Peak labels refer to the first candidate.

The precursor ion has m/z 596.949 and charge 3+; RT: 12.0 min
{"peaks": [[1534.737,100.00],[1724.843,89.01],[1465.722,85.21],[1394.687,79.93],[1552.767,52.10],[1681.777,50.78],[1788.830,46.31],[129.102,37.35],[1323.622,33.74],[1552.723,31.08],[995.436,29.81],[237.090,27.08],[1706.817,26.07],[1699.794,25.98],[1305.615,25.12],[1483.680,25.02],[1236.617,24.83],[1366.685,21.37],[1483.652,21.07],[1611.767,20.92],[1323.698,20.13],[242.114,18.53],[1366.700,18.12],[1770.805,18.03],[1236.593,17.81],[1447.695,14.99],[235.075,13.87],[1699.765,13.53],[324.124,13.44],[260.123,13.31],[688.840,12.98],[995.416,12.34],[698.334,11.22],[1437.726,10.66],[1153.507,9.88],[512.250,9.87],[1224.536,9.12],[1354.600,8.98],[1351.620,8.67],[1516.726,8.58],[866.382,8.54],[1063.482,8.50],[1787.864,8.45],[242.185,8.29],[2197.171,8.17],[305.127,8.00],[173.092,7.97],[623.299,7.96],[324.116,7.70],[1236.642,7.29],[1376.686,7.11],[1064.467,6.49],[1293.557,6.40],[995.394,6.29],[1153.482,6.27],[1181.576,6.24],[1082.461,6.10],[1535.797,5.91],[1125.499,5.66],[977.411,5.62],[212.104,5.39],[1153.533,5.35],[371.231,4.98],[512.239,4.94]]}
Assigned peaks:
- 237.090: y2 +M[Oxidation]A
- 324.124: y3 +S
- 242.185: b2 +LK
- 371.231: b3 +E
- 1236.593: b10
- 1323.622: b11 +S
- 1394.687: b12 +A
- 1465.722: b13 +A
- 1552.723: b14 +S
- 1699.765: b15 +M[Oxidation]
- 173.092: y2-CH4SO
- 260.123: y3-CH4SO
- 1354.600: y13-CH4SO
- 1483.652: y14-CH4SO
- 1305.615: b11-H2O
- 1376.686: b12-H2O
- 688.840: b12-H2O²⁺
- 1447.695: b13-H2O
- 1534.737: b14-H2O
- 1681.777: b15-H2O
- 1366.685: a12
- 1437.726: a13
- 1788.830: prec
- 235.075: internal-SM[Oxidation]
Top hit: LKENERFFGDSAASM[Oxidation]A, probability 0.99
Elemental formula: C76H117N21O27S; Bonds covered: 8 of 15; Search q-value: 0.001

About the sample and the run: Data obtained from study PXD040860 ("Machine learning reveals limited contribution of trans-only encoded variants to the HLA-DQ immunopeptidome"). Species of origin: Homo sapiens. The spectra come from peptides that were not subjected to protease digestion. MS used: TripleTOF 5600.